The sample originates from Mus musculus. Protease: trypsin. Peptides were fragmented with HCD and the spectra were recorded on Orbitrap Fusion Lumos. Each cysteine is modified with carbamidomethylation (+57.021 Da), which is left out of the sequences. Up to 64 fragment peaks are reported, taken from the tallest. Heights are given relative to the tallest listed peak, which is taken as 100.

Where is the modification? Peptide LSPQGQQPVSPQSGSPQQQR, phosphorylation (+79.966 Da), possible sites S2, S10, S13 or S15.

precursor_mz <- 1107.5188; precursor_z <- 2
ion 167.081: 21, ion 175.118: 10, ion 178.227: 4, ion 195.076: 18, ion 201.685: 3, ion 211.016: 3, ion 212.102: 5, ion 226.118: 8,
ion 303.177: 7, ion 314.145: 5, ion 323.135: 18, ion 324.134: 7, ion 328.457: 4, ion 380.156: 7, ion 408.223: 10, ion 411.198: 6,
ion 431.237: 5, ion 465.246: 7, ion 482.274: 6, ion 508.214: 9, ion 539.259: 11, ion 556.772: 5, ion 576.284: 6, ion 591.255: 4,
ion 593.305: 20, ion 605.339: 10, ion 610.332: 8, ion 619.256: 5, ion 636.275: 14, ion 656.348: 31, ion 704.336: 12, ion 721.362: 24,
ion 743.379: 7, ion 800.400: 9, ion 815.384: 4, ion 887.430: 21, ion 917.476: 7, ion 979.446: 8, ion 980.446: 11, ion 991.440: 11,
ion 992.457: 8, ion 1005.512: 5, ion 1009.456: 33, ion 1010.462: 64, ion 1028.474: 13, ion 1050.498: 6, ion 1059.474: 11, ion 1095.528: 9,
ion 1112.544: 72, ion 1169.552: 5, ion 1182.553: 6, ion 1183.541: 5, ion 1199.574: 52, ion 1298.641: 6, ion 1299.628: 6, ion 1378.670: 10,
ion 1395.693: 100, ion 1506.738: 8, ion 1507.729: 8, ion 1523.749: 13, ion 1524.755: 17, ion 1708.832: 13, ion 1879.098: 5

The modification is assigned to S2: LS[Phospho]PQGQQPVSPQSGSPQQQR. With the modification on S2 there is a fit to y11 at 1199.574, y13 at 1395.693 and y16 at 1708.832; with it on S10 there is not. The ions y10 at 1112.544, y11 at 1199.574 and y13 at 1395.693 fit S2 and not S13. Checked against y10 at 1112.544, y11 at 1199.574 and y13 at 1395.693: S2 fits, no fit for S15.

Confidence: near certain
Peak identities:
| m/z | ion |
|---|---|
| 175.12 | y1 |
| 303.18 | y2 |
| 431.24 | y3 |
| 656.35 | y5 |
| 743.38 | y6 |
| 800.40 | y7 |
| 887.43 | y8 |
| 1112.54 | y10 |
| 556.77 | y10++ |
| 1199.57 | y11 |
| 1298.64 | y12 |
| 1395.69 | y13 |
| 1523.75 | y14 |
| 1708.83 | y16 |
| 1182.55 | y11-NH3 |
| 1378.67 | y13-NH3 |
| 1506.74 | y14-NH3 |
| 408.22 | b4-H3PO4 |
| 465.25 | b5-H3PO4 |
| 593.31 | b6-H3PO4 |
| 721.36 | b7-H3PO4 |
| 917.48 | b9-H3PO4 |
| 226.12 | int PQ |
| 314.15 | int QGQ |
| 411.20 | int PQGQ |
| 539.26 | int PQGQQ |
| 1507.73 | y14-NH3 13C |
| 1524.76 | y14 13C |